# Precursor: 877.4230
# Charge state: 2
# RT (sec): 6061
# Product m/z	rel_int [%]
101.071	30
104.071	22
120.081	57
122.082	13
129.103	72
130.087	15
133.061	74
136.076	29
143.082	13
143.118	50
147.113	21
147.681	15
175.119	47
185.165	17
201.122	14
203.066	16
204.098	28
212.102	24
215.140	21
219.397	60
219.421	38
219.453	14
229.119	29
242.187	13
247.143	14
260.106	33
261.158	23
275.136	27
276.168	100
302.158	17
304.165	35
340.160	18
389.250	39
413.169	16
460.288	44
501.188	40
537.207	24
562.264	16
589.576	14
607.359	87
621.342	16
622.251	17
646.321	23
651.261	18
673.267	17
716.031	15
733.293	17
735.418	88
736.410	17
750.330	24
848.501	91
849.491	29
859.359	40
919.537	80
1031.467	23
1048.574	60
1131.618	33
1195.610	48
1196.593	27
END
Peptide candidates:
1. LDDSQM(+15.99)EALQFALTR | high, 99%
Molecular formula: C74H120N20O27S; Mass error: -2.2 ppm; Bond coverage: 11 of 14; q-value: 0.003; Protein match: NFX1-type zinc finger-containing protein 1 (ZNFX1, Q9P2E3); Location: 598-612; Species: Homo sapiens; Residues the ladder does not order: L1-D2, D3-Q5
Marked peaks:
101.071 Q immonium
120.081 F immonium
175.119 y1+
201.122 a2+
203.066 internal DS
215.140 internal LT
229.119 b2+
276.168 y2+
389.250 y3+
413.169 b4-H2O+
460.288 y4+
607.359 y5+
735.418 y6+
848.501 y7+
919.537 y8+
1048.574 y9+
1131.618 y10-CH4SO+
1195.610 y10+

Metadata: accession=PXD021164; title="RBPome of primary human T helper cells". The sample was sourced from Homo sapiens. The study maps RNA-binding proteins (the RBPome) of primary T helper cells by UV crosslinking followed by oligo-dT RNA interactome capture and orthogonal organic phase separation. This human RNA interactome capture subset compares UV-crosslinked with non-crosslinked CD4+ T cell blasts cultured under TH0 conditions from separate donors, plus one induced regulatory T cell sample. Sample conditions: material: CD4+ T helper cells (TH0 culture); treatment: UV crosslinking; extract: oligo-dT RNA interactome capture eluate, RNase treated. Enzyme: trypsin. How were the spectra acquired? On Q Exactive HF, using HCD.